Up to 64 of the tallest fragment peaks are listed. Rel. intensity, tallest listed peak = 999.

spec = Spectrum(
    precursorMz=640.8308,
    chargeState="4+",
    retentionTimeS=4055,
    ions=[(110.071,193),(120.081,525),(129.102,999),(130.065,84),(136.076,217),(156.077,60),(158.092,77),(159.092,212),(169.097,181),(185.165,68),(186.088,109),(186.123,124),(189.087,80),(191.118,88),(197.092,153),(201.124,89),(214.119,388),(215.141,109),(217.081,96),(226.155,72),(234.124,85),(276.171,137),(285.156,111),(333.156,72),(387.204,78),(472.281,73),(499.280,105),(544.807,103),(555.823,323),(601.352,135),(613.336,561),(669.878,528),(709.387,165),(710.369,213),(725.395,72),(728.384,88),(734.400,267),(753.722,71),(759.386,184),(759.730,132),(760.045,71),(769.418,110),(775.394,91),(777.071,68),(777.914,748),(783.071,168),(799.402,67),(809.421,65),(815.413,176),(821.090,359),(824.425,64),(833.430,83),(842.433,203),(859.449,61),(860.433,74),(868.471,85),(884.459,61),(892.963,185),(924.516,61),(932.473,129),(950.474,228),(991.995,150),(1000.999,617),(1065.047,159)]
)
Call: VNAFKTDTESELDLISRLSREH
ID confidence: confident
Alternative assignments: none close
Modified residues: none; Elemental formula: C109H178N32O39; Monoisotopic mass: 2559.2929 Da; Protein's organism: Homo sapiens; Precursor neutral mass: 2559.294 Da; Order taken from the database: I15-E21
Fragment ions: 777.914 y13^2+; 1000.999 y17^2+; 613.336 y10^2+; 669.878 y11^2+; 120.081 imm(F); 214.119 b2; 821.090 y21^3+; 555.823 y9^2+; 734.400 y12^2+; 950.474 y16^2+; 710.369 y18^3+; 842.433 y14^2+; 110.071 imm(H); 892.963 y15^2+; 783.071 y20^3+; 1065.047 y18^2+; 197.092 b2-NH3; 991.995 y17-H2O^2+; 276.171 internal FK; 186.123 a2; 285.156 b3; 186.088 internal NA; 499.280 y8^2+; 217.081 internal TD; 201.124 internal IS; 833.430 y14-H2O^2+; 189.087 internal TD-CO; 158.092 internal NA-CO; 333.156 internal NAF; 725.395 y12-H2O^2+; 156.077 y1

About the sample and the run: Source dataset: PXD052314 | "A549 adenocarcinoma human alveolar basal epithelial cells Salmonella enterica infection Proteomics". The study covers Escherichia coli and Homo sapiens. Sample conditions: strain: A549; material: cells. Proteolytic digestion was not part of the sample preparation. Setup: Orbitrap Exploris 480, HCD.